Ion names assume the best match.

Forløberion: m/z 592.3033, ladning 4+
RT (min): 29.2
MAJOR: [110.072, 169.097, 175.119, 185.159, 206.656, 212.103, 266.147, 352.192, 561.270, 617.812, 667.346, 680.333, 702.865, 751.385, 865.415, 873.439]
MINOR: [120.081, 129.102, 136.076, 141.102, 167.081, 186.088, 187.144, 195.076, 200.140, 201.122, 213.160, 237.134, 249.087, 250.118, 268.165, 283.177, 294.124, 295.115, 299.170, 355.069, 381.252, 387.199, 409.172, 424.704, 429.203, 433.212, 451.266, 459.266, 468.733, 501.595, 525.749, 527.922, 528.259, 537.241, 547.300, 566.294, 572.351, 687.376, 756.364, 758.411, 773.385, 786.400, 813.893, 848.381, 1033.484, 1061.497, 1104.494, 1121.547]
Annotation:
667.346,y11++
617.812,y10++
561.270,y9++
169.097,int PA
702.865,y12++
175.119,y1+
865.415,b8+
110.072,imm H
680.333,b6+
212.103,int NP
141.102,int PA-CO
756.364,y6-NH3+
268.165,int PAV
136.076,imm Y
773.385,y6+
186.088,int NA
213.160,int VI
387.199,y6++
433.212,b8++
187.144,a2+
525.749,y8++
566.294,b5+
299.170,int IAN
381.252,int PAVI
451.266,b4+
848.381,b8-NH3+
468.733,y7++
237.134,int HV
Plausible peptides:
  TLHVDNANPAVIANYPEESRR: 0.99
Formula: C101H160N32O34
Precursor mass error: +2.8 ppm
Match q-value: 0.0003
Species: Pyrococcus furiosus
Order not shown by the fragments: T1-V4, A7-N8, P16-R20

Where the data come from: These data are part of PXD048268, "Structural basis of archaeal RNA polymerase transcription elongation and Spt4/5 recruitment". The specimen is from Pyrococcus furiosus. Sample details: strain: HisOnly; material: His-tag affinity eluate from cell lysate; genotype: plasmid expressing 6xHis-tag only; treatment: pulldown bait: His-tag only (control); time: 12 hours growth; medium: half-strength SME with yeast extract, peptone, pyruvate; setting: 95 °C, anaerobic. The sample was digested using trypsin. Analysis was carried out on Q Exactive HF.